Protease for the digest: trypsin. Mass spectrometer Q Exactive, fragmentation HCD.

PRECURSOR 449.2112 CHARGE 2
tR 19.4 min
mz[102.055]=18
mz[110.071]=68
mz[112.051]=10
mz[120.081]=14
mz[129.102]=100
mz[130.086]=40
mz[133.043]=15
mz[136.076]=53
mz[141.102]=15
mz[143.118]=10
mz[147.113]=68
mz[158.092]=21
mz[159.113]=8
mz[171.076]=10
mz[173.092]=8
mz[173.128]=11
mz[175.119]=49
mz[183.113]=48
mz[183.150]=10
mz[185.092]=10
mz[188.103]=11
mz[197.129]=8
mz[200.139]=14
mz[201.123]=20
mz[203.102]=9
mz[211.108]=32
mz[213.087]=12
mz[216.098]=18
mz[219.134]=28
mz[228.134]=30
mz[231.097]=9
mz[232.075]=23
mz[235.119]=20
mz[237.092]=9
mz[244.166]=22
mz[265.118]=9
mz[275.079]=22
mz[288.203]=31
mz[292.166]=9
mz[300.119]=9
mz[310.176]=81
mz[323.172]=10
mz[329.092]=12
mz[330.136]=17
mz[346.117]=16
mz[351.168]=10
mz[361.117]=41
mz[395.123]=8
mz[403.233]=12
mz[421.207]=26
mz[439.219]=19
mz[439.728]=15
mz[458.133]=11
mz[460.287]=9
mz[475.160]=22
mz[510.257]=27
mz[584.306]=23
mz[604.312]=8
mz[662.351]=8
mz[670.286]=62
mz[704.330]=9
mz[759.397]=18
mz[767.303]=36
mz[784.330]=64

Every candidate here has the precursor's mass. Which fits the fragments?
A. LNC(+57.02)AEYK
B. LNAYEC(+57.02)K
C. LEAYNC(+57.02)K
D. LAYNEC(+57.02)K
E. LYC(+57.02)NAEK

Answer: A
Series b and y, matched ions: 7 for A, 4 for B, 2 for C, 2 for D and 2 for E.

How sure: 99%
Annotation:
ion	m/z
y1	147.113
y2	310.176
y3	439.219
y4	510.257
y5	670.286
y6	784.330
b2	228.134
y1-H2O	129.102
y1-NH3	130.086
y2-H2O	292.166
y3-H2O	421.207
y6-NH3	767.303
b2-NH3	211.108
a2	200.139
internal NC(+57.02)A	346.117
internal C(+57.02)AE	361.117
internal NC(+57.02)AE	475.160
Imm-E	102.055
Imm-C(cam)	133.043
Imm-Y	136.076